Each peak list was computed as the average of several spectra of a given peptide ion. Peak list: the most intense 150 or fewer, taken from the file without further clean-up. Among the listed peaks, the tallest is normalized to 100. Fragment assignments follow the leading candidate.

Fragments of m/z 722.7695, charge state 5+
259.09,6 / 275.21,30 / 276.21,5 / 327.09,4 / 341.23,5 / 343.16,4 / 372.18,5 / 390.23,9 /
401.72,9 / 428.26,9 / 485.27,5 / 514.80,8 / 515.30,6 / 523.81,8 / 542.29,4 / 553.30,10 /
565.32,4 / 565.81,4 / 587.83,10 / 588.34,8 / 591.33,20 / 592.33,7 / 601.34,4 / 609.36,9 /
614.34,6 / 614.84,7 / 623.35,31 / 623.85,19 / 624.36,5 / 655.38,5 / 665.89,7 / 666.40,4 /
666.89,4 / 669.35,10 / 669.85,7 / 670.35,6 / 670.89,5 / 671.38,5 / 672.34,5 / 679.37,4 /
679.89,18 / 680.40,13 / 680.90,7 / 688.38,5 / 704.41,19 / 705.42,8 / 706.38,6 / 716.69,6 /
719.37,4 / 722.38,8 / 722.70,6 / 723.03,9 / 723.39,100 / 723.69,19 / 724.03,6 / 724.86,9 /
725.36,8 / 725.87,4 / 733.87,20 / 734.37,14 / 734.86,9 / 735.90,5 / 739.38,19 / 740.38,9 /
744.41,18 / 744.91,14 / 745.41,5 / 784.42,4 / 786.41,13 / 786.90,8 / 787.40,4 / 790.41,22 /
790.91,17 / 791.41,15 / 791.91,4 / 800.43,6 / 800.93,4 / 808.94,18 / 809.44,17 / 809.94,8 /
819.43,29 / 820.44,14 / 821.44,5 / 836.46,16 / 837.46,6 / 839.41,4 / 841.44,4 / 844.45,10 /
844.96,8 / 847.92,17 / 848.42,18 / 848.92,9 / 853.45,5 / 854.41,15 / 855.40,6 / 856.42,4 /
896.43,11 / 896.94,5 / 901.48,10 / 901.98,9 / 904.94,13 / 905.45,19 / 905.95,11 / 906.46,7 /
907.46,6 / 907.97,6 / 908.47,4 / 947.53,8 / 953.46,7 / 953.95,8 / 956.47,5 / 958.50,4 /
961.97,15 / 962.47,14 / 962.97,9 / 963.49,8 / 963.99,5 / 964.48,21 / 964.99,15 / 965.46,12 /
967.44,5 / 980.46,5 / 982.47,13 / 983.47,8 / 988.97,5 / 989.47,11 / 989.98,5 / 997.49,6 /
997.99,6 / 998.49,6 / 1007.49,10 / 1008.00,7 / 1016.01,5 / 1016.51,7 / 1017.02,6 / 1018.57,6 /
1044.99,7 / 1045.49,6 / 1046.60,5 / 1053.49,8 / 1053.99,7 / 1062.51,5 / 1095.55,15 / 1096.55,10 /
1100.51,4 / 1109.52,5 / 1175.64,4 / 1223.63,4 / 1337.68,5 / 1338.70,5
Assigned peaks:
| m/z | ion |
|---|---|
| 259.09 | internal-EE |
| 275.21 | y2 |
| 276.21 | y2 isotope |
| 341.23 | b3 |
| 343.16 | internal-NDL |
| 372.18 | internal-LEE |
| 390.23 | y3 |
| 428.26 | b4 |
| 485.27 | internal-LENK |
| 514.80 | b9-H2O 2+ |
| 515.30 | b9-H2O 2+ isotope |
| 523.81 | b9 2+ |
| 553.30 | y4 |
| 587.83 | b10 2+ |
| 588.34 | b10 2+ isotope |
| 591.33 | b5 |
| 592.33 | b5 isotope |
| 614.34 | b11-H2O 2+ |
| 614.84 | b11-NH3 2+ |
| 623.35 | b11 2+ |
| 623.85 | b11 2+ isotope |
| 624.36 | b11 2+ 2nd isotope |
| 669.35 | y10 2+ |
| 669.85 | y10 2+ isotope |
| 670.35 | y10 2+ 2nd isotope |
| 670.89 | b12-H2O 2+ |
| 671.38 | b12-NH3 2+ |
| 679.89 | b12 2+ |
| 680.40 | b12 2+ isotope |
| 680.90 | b12 2+ 2nd isotope |
| 704.41 | b6 |
| 705.42 | b6 isotope |
| 719.37 | p-NH3 5+ |
| 724.86 | y11-H2O 2+ |
| 725.36 | y11-H2O 2+ isotope |
| 733.87 | y11 2+ |
| 734.37 | y11 2+ isotope |
| 734.86 | y11 2+ 2nd isotope |
| 735.90 | b13-NH3 2+ |
| 739.38 | y5 |
| 740.38 | y5 isotope |
| 744.41 | b13 2+ |
| 744.91 | b13 2+ isotope |
| 745.41 | b13 2+ 2nd isotope |
| 790.41 | y12 2+ |
| 790.91 | y12 2+ isotope |
| 791.41 | y12 2+ 2nd isotope |
| 791.91 | y12 2+ 3rd isotope |
| 800.43 | b14-NH3 2+ |
| 800.93 | b14-NH3 2+ isotope |
| 808.94 | b14 2+ |
| 809.44 | b14 2+ isotope |
| 809.94 | b14 2+ 2nd isotope |
| 819.43 | b7 |
| 820.44 | b7 isotope |
| 821.44 | b7 2nd isotope |
| 839.41 | y13-NH3 2+ |
| 844.45 | b15 2+ |
| 844.96 | b15 2+ isotope |
| 847.92 | y13 2+ |
| 848.42 | y13 2+ isotope |
| 848.92 | y13 2+ 2nd isotope |
| 854.41 | y6 |
| 855.40 | y6 isotope |
| 856.42 | y6 2nd isotope |
| 896.43 | y14-NH3 2+ |
| 896.94 | y14-NH3 2+ isotope |
| 901.48 | b16 2+ |
| 901.98 | b16 2+ isotope |
| 904.94 | y14 2+ |
| 905.45 | y14 2+ isotope |
| 905.95 | y14 2+ 2nd isotope |
| 906.46 | y14 2+ 3rd isotope |
| 947.53 | b8 |
| 953.46 | y15-NH3 2+ |
| 953.95 | y15-NH3 2+ isotope |
| 958.50 | b17 2+ |
| 961.97 | y15 2+ |
| 962.47 | y15 2+ isotope |
| 962.97 | y15 2+ 2nd isotope |
| 963.49 | y15 2+ 3rd isotope |
| 982.47 | y7 |
| 983.47 | y7 isotope |
| 988.97 | y16-NH3 2+ |
| 989.47 | y16-NH3 2+ isotope |
| 989.98 | y16-NH3 2+ 2nd isotope |
| 997.49 | y16 2+ |
| 997.99 | y16 2+ isotope |
| 998.49 | y16 2+ 2nd isotope |
| 1007.49 | b18-NH3 2+ |
| 1008.00 | b18-NH3 2+ isotope |
| 1016.01 | b18 2+ |
| 1016.51 | b18 2+ isotope |
| 1017.02 | b18 2+ 2nd isotope |
| 1046.60 | b9 |
| 1053.49 | y17-NH3 2+ |
| 1053.99 | y17-NH3 2+ isotope |
| 1095.55 | y8 |
| 1096.55 | y8 isotope |
| 1223.63 | y9 |
| 1337.68 | y10 |
| 1338.70 | y10 isotope |
Best match: RLASYLDKVQALEEANNDLENKIQDWYDKK
Confidence in the match: 99%
Lower-ranked matches: none found
Mods: none | Calculated monoisotopic mass: 3608.8111 Da | Matched intensity: 71% | Bond coverage: 26 of 29 | Source protein: Keratin, type I cytoskeletal 9 (KRT9, P35527) | Taxon: Homo sapiens

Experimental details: Sample organism: Homo sapiens. Which fragmentation method? HCD.